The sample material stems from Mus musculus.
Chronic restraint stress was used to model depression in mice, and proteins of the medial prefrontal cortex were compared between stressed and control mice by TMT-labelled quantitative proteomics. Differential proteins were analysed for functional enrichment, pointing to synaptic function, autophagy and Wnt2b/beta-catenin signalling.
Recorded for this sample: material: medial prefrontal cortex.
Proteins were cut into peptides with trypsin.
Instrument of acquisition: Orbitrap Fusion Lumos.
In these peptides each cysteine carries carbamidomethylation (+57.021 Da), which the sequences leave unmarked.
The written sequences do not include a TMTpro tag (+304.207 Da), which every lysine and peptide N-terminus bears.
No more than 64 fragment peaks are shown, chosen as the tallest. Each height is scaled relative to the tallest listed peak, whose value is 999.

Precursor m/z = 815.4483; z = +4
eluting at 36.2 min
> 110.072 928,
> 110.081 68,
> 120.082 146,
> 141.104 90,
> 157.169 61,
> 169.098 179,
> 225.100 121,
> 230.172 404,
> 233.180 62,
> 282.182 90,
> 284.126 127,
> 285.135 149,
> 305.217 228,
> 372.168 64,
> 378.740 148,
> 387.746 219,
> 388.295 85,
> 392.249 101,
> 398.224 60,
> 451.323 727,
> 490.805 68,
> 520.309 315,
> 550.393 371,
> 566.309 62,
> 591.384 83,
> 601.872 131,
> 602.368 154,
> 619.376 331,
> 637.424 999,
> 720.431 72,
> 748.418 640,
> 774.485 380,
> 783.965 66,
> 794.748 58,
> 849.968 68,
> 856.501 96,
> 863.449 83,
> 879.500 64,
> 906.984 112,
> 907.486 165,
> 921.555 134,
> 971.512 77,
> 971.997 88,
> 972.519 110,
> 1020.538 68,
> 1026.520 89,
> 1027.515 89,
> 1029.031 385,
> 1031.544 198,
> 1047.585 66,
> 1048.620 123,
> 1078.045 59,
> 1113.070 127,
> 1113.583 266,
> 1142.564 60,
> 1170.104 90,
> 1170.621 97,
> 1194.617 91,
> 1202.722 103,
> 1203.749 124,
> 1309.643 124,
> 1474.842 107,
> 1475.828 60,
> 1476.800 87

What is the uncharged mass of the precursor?
The value is 3257.764 Da, the product of (m/z − 1.00728) and 4.

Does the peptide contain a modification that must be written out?
Negative.

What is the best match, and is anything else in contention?
SQVEPADYKADEDPALFHSVK
How sure: 99%

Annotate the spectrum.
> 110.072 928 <H immonium>,
> 110.081 68 <?>,
> 120.082 146 <F immonium>,
> 141.104 90 <int(PA-28)>,
> 157.169 61 <?>,
> 169.098 179 <int(PA)>,
> 225.100 121 <int(HS)>,
> 230.172 404 <?>,
> 233.180 62 <?>,
> 282.182 90 <int(PAL)>,
> 284.126 127 <int(PAD)>,
> 285.135 149 <int(FH)>,
> 305.217 228 <cleaved tag>,
> 372.168 64 <int(FHS)>,
> 378.740 148 <y4-18^2>,
> 387.746 219 <y4^2>,
> 388.295 85 <?>,
> 392.249 101 <b1>,
> 398.224 60 <int(LFH)>,
> 451.323 727 <y1>,
> 490.805 68 <?>,
> 520.309 315 <b2>,
> 550.393 371 <y2>,
> 566.309 62 <int(PALFH)>,
> 591.384 83 <a3>,
> 601.872 131 <y8^2>,
> 602.368 154 <?>,
> 619.376 331 <b3>,
> 637.424 999 <y3>,
> 720.431 72 <a4>,
> 748.418 640 <b4>,
> 774.485 380 <y4>,
> 783.965 66 <?>,
> 794.748 58 <?>,
> 849.968 68 <?>,
> 856.501 96 <?>,
> 863.449 83 <?>,
> 879.500 64 <int(PADYK)>,
> 906.984 112 <b11^2>,
> 907.486 165 <b11^2 isotope>,
> 921.555 134 <y5>,
> 971.512 77 <b12^2>,
> 971.997 88 <?>,
> 972.519 110 <?>,
> 1020.538 68 <?>,
> 1026.520 89 <?>,
> 1027.515 89 <?>,
> 1029.031 385 <b13^2>,
> 1031.544 198 <b7>,
> 1047.585 66 <?>,
> 1048.620 123 <?>,
> 1078.045 59 <?>,
> 1113.070 127 <b15^2>,
> 1113.583 266 <?>,
> 1142.564 60 <?>,
> 1170.104 90 <?>,
> 1170.621 97 <?>,
> 1194.617 91 <b8>,
> 1202.722 103 <y8>,
> 1203.749 124 <?>,
> 1309.643 124 <?>,
> 1474.842 107 <?>,
> 1475.828 60 <?>,
> 1476.800 87 <?>

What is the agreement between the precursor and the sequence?
We calculate m/z 815.4420, so the error is +7.7 ppm.